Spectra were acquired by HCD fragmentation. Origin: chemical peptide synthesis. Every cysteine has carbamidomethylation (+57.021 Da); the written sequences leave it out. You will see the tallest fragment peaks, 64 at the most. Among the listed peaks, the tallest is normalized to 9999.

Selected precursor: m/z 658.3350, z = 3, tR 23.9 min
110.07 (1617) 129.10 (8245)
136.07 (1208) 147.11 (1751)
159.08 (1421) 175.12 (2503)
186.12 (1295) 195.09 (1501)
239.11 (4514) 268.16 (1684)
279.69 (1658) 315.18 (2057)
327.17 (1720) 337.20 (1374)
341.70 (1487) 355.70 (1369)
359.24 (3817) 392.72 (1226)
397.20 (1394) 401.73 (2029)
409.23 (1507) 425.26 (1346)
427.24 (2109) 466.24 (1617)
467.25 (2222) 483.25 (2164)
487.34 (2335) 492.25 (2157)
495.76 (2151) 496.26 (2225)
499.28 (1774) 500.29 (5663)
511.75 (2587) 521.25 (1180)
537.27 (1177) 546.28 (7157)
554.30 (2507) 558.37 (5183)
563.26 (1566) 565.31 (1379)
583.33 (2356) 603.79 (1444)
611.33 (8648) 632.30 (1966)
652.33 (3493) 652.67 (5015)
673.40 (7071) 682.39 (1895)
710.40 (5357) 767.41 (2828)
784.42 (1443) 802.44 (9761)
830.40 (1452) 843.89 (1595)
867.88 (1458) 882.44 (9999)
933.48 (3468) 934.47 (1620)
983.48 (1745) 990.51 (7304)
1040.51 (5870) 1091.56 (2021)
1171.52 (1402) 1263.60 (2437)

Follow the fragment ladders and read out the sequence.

With m/z 658.3350 and charge 3+, the precursor has a neutral mass of 1971.983 Da.

y-ion ladder, read starting at the C-terminus, from H2O plus a proton (19.018):
y1 175.12: +156.10 = R
y3 359.24: +184.12 = a gap, perhaps A + L/I
y4 487.34: +128.10 = K
y5 558.37: +71.03 = A
y6 673.40: +115.03 = D
y7 802.44: +129.04 = E
y8 933.48: +131.04 = M
y9 990.51: +57.03 = G
y10 1091.56: +101.05 = T
y12 1263.60: +172.04 = a gap, perhaps D + G
From the final y ion to the whole peptide (MH+): 709.39 = a gap (residues unknown)

Series: b; read from: N-terminus; start: a proton (1.007):
b2 159.08: +158.07 = a gap, perhaps A + S, or G + T
b3 315.18: +156.10 = R
b? 554.30: +239.12 = a gap (residues unknown)
b? 611.33: +57.03 = G
b? 710.40: +99.07 = V
b? 767.41: +57.01 = G
b? 882.44: +115.03 = D
b? 1040.51: +158.07 = a gap, perhaps A + S, or G + T

What the steps support is [158.07]R[239.12]GVGDTGMEDAK[184.12]R; they leave the rest open.

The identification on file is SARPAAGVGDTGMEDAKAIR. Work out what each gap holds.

SA accounts for the 158.07 gap (calc. 158.069).
PAA accounts for the 239.12 gap (calc. 239.127).
AI accounts for the 184.12 gap (calc. 184.121).
Total: 1971.980 Da calculated, 1971.983 Da from the precursor.

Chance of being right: 99%
What each peak is: 175.12 = y1 +R | 359.24 = y3 +AI | 487.34 = y4 +K | 558.37 = y5 +A | 279.69 = y5++ | 673.40 = y6 +D | 337.20 = y6++ | 802.44 = y7 +E | 401.73 = y7++ | 933.48 = y8 +M | 467.25 = y8++ | 990.51 = y9 +G | 495.76 = y9++ | 1091.56 = y10 +T | 546.28 = y10++ | 603.79 = y11++ +D | 1263.60 = y12 +G | 632.30 = y12++ | 159.08 = b2 +SA | 315.18 = b3 +R | 554.30 = b6 +PAA | 611.33 = b7 +G | 710.40 = b8 +V | 355.70 = b8++ | 767.41 = b9 +G | 882.44 = b10 +D | 492.25 = b11++ +T | 1040.51 = b12 +G | 784.42 = y7-H2O | 392.72 = y7-H2O++ | 934.47 = y19-H2O++ | 466.24 = b5-NH3 | 511.75 = b12-H2O++ | 583.33 = a7 | 652.33 = parent-H2O+++ | 652.67 = parent-NH3+++ | 496.26 = y9++ iso1